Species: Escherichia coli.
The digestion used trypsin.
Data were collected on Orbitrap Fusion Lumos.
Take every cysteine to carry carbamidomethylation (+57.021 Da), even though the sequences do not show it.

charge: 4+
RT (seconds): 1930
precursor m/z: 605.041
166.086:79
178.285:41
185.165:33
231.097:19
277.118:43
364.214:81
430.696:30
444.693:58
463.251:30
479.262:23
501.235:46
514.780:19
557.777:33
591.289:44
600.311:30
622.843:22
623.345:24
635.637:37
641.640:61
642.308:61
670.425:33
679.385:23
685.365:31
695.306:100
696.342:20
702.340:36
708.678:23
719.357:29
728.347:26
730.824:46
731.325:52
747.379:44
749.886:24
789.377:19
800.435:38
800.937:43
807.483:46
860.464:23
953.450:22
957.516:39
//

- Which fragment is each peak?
  463.251: y4+, 600.311: y5+ +H, 747.379: y6+ +F, 860.464: y7+ +L, 957.516: y8+ +P, 479.262: y8++, 514.780: y9++ +A, 591.289: b5+, 728.347: b6+ +H, 444.693: b7++ +C, 501.235: b8++ +L, 557.777: b9++ +I, 695.306: b11++ +CD, 730.824: b12++ +A, 731.325: b12++ iso1

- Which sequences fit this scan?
  RDGVYHCLICDAPLFHSQTK
Assignment confidence: near certain, 99%

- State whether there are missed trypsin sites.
  1, namely after R1.